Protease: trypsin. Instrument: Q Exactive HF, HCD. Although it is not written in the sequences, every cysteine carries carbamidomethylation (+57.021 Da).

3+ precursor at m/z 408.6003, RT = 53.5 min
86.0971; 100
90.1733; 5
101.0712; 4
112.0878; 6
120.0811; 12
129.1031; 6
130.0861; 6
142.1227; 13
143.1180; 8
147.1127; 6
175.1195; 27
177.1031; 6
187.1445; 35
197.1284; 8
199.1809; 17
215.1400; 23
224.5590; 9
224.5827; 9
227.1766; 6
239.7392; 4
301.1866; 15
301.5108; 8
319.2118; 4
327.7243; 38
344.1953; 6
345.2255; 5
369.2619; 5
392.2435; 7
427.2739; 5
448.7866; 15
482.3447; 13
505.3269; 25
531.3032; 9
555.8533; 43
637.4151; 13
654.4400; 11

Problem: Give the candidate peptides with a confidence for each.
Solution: ITLLEPLLRR
How sure: almost certain, 99%

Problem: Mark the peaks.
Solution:
m/z 175.1195: y1
m/z 654.4400: y5
m/z 327.7243: y5(2+)
m/z 392.2435: y6(2+)
m/z 448.7866: y7(2+)
m/z 505.3269: y8(2+)
m/z 555.8533: y9(2+)
m/z 215.1400: b2
m/z 427.2739: y3-NH3
m/z 637.4151: y5-NH3
m/z 319.2118: y5-NH3(2+)
m/z 197.1284: b2-H2O
m/z 187.1445: a2
m/z 199.1809: int(LL-CO)
m/z 227.1766: int(LL)
m/z 86.0971: L/I immonium
m/z 112.0878: R-NH3 immonium

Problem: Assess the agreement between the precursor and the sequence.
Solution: Theoretical m/z = 408.5993, thus error = +2.4 ppm.

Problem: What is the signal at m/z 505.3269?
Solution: The signal at m/z 505.3269 corresponds to y8(2+), namely the last 8 residues (LLEPLLRR), charge 2+.

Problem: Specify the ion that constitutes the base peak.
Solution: The peak at m/z 86.0971 comes from L/I immonium, that is, the immonium ion of leucine or isoleucine.